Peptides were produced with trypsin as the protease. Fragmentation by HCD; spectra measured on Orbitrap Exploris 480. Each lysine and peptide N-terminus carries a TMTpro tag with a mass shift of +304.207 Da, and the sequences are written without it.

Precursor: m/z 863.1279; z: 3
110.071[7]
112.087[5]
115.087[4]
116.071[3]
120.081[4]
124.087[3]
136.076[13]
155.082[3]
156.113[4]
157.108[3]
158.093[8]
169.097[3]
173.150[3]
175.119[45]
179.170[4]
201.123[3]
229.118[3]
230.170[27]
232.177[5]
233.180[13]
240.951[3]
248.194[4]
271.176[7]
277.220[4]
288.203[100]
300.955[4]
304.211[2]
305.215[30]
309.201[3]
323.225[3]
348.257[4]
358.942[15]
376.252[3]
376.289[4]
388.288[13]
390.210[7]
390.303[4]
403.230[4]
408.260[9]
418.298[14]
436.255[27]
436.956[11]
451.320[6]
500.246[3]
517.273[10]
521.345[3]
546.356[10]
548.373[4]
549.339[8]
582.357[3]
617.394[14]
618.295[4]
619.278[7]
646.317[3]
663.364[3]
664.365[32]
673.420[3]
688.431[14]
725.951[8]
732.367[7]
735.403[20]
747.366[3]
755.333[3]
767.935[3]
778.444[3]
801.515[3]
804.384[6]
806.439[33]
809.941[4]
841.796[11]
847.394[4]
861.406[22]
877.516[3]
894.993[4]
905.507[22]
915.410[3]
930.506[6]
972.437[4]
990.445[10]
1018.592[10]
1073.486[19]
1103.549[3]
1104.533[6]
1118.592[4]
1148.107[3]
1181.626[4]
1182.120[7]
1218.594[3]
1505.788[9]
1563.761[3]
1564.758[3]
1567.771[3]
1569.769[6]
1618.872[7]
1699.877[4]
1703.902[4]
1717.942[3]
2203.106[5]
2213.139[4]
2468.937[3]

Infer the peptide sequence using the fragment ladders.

Taking the precursor at m/z 863.1279 with its charge of 3+, we get a neutral mass of 2586.362 Da.

y ladder, starting at 19.018 for water plus a proton, read from the C-terminus:
y1 175.119: +156.101 = R
y2 288.203: +113.084 = L/I
y3 403.230: +115.027 = D
y4 517.273: +114.043 = N
y5 646.317: +129.044 = E
y6 747.366: +101.049 = T
y7 804.384: +57.018 = G
y8 861.406: +57.022 = G
y9 990.445: +129.039 = E
Final y -> MH+: 1596.92 = unidentified residues

b ladder, starting at 1.007 for a proton, read from the N-terminus:
b1 436.255: +435.248 = M with the terminal +304.21
b2 549.339: +113.084 = L/I
b3 664.365: +115.026 = D
b4 735.403: +71.038 = A
b5 806.439: +71.036 = A
b6 905.507: +99.068 = V
b7 1018.592: +113.085 = L/I

The complement of y 990.445 lies 579.34 from b 1018.592: a gap consistent with K(+304.21) + M(+15.99)

Result: MLDAAVL(579.34 Da)EGGTENDLR, incomplete where a mass is shown. Any L could be I.

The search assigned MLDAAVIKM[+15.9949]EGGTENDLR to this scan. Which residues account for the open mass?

579.34 Da is K[+304.2071]M[+15.9949], whose residues add up to 579.338.
Total: 2586.364 Da calculated, 2586.362 Da from the precursor.

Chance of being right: 99%
Labelled peaks:
mz,ion
175.119,y1 +R
288.203,y2 +L
403.230,y3 +D
517.273,y4 +N
646.317,y5 +E
747.366,y6 +T
804.384,y7 +G
861.406,y8 +G
990.445,y9 +E
436.255,b1 +M
549.339,b2 +L
664.365,b3 +D
735.403,b4 +A
806.439,b5 +A
905.507,b6 +V
1018.592,b7 +I
725.951,b8²⁺ +K
157.108,y1-H2O
158.093,y1-NH3
271.176,y2-NH3
500.246,y4-NH3
972.437,y9-H2O
1073.486,y10-CH4SO
1505.788,y11-CH4SO
1618.872,y12-CH4SO
1717.942,y13-CH4SO
408.260,a1
521.345,a2
778.444,a5
877.516,a6
841.796,p-CH4SO³⁺
201.123,internal LD-CO
229.118,internal LD
112.087,immonium R-NH3
305.215,tag ion